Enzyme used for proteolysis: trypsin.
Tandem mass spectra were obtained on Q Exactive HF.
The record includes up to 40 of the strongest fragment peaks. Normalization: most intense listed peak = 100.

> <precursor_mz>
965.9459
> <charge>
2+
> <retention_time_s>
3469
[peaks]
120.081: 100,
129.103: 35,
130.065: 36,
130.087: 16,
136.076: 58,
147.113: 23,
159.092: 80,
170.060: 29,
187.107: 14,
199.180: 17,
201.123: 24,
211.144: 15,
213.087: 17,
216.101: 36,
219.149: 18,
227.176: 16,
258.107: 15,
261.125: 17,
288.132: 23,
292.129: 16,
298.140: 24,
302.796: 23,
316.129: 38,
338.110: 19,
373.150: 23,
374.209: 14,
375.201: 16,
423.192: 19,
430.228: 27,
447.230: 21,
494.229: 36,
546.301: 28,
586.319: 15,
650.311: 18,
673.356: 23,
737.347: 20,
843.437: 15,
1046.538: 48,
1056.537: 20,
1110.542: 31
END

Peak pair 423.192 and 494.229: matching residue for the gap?
They sit 71.037 apart, and that matches alanine (A) (residue mass 71.037).

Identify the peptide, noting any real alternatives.
WEGFSVDPYLSGVAM(+15.99)EK [high]

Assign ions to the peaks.
120.081 → immonium F
129.103 → y1-H2O
130.087 → y1-NH3
136.076 → immonium Y
147.113 → y1
159.092 → immonium W
187.107 → internal SV
201.123 → internal LS
213.087 → internal DP
261.125 → internal PY
288.132 → a2
292.129 → internal GFS
316.129 → b2
373.150 → b3
374.209 → internal PYL
423.192 → y3
430.228 → y4-CH4SO
494.229 → y4
586.319 → y6-CH4SO
650.311 → y6
737.347 → y7
1110.542 → y10

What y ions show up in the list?
y1, y3, y4, y6, y7 and y10.

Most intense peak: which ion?
Peak at m/z 120.081, assigned immonium F: the immonium ion of phenylalanine.

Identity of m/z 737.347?
It is y7 at m/z 737.347: the last 7 residues (SGVAMEK), charge 1+.

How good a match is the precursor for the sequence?
m/z (calc) = 965.9482; error = -2.4 ppm.